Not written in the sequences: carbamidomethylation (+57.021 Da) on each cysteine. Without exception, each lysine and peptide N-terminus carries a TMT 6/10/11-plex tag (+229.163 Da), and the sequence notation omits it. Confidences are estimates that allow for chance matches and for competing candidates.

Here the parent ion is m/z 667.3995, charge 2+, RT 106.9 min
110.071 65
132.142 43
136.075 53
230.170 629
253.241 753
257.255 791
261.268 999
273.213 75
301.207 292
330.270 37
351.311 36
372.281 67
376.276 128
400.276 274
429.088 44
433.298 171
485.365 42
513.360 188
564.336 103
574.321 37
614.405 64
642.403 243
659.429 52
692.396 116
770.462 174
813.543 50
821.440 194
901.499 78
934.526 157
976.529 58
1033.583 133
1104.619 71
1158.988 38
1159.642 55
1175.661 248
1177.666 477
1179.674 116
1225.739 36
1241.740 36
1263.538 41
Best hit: AVLEQMGK (0.99)
Molecular formula: C53[13C]8H106N12[15N]2O16S | Calculated monoisotopic mass: 1332.7841 Da | Intensity explained: 43% | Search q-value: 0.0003 | Protein match: Uncharacterized protein (MGAL_10B053203, A0A8B6FKL3) | Location: 571-578 | Organism: Mytilus galloprovincialis | Neutral mass: 1332.784 Da | Residues whose order the peaks leave open: none
Ion assignments: 230.170 intact tag, 273.213 a1, 301.207 b1, 372.281 a2, 376.276 y1, 400.276 b2, 433.298 y2, 485.365 a3, 513.360 b3, 564.336 y3, 614.405 a4, 642.403 b4, 692.396 y4, 770.462 b5, 821.440 y5, 901.499 b6, 934.526 y6, 1033.583 y7

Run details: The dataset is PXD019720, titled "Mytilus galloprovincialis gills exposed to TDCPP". Derived from Mytilus galloprovincialis. Sample details: run type: fraction series; material: gills; mixed conditions: control, solvent control (acetone) and TDCPP 10 µg/L at 7 and 28 days; extract: high pH reversed-phase peptide fraction; fraction: fraction 6. enzyme=trypsin. Spectra from LTQ Orbitrap Elite.